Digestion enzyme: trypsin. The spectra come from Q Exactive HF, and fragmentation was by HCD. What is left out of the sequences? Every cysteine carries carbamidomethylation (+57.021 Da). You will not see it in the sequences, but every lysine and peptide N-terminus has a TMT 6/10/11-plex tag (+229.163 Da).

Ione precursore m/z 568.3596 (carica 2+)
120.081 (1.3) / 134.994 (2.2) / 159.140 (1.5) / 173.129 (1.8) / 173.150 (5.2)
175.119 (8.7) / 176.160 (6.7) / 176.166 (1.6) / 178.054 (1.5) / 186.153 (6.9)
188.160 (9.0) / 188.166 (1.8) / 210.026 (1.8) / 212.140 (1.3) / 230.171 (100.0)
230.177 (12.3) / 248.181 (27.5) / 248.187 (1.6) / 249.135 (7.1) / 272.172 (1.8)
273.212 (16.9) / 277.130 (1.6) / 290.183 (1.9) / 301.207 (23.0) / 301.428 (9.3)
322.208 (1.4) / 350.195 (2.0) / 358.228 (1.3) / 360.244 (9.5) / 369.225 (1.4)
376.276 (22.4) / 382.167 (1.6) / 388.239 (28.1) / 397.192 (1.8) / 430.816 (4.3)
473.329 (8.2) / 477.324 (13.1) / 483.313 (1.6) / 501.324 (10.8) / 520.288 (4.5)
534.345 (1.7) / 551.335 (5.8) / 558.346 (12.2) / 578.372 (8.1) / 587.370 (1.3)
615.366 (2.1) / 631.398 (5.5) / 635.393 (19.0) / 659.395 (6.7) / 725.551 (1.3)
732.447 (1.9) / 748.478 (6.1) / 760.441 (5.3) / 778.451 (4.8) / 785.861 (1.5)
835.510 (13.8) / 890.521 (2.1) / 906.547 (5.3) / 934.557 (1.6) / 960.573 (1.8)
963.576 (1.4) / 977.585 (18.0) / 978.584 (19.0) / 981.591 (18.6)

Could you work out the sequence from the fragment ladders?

Precursor neutral mass is 1134.705 Da (m/z 568.3596, charge state 2+).

The y ions, taken from the C-terminus, build up from water plus a proton (19.018):
y1 376.276: +357.258 = K(+229.16)
y2 477.324: +101.048 = T
y3 578.372: +101.048 = T
y4 635.393: +57.021 = G
y5 748.478: +113.085 = L/I
y6 835.510: +87.032 = S
Gap between the last y ion and the whole peptide (MH+): 300.20 = A with the terminal +229.16

b ladder (N-terminus first), start = proton (1.007):
b1 301.207: +300.200 = A with the terminal +229.16
b2 388.239: +87.032 = S
b3 501.324: +113.085 = L/I
b4 558.346: +57.022 = G
b5 659.395: +101.049 = T
b6 760.441: +101.046 = T
MH+ - H2O - last b ion: 357.26 = K(+229.16)

The spectrum is assigned to ASLGTTK, calculated mass 1134.701 Da. These steps cannot tell L from I.

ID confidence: confident
Peak identities: 376.276 y1+ | 477.324 y2+ | 578.372 y3+ | 635.393 y4+ | 748.478 y5+ | 835.510 y6+ | 301.207 b1+ | 388.239 b2+ | 501.324 b3+ | 558.346 b4+ | 659.395 b5+ | 760.441 b6+ | 483.313 b3-H2O+ | 273.212 a1+ | 360.244 a2+ | 473.329 a3+ | 631.398 a5+ | 732.447 a6+ | 230.171 intact tag